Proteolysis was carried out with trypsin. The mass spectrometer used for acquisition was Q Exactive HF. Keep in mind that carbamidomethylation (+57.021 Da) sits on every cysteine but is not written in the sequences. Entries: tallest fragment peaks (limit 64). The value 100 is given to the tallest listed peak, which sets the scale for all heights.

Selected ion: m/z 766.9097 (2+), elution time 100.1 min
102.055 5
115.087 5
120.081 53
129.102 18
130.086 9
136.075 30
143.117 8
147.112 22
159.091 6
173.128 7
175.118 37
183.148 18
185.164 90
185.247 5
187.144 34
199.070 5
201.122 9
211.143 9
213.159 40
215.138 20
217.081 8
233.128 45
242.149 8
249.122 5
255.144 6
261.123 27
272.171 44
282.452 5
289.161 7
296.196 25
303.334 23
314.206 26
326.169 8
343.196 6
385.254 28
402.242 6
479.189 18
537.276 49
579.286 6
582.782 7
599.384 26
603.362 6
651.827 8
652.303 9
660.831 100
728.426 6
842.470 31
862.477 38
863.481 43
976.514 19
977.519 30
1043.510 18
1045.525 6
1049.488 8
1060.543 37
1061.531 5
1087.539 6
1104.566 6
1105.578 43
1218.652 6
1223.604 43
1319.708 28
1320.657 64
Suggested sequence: VIPYW[+31.9898]NETILPR
Confidence: high, 90%
Modified residues: dioxidation on W5; Formula: C72H109N17O20; Calculated mass: 1531.8035 Da; Precursor mass error: +0.9 ppm; Matched intensity: 58%; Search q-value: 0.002; Measured neutral mass: 1531.805 Da
Assignments:
imm(E) 102.055
imm(Y) 136.075
imm(W) 159.091
y1 175.118
IP-28 internal 183.148
a2 185.164
TI-28 internal 187.144
IP internal 211.143
b2 213.159
TI internal 215.138
PY-28 internal 233.128
y2-17 255.144
PY internal 261.123
y2 272.171
y3 385.254
PYW[+31.9898] internal 479.189
y5 599.384
y10-18^2 651.827
y10^2 660.831
y6 728.426
y7 842.470
y8-17 1043.510
y8 1060.543
y9 1223.604
y10 1320.657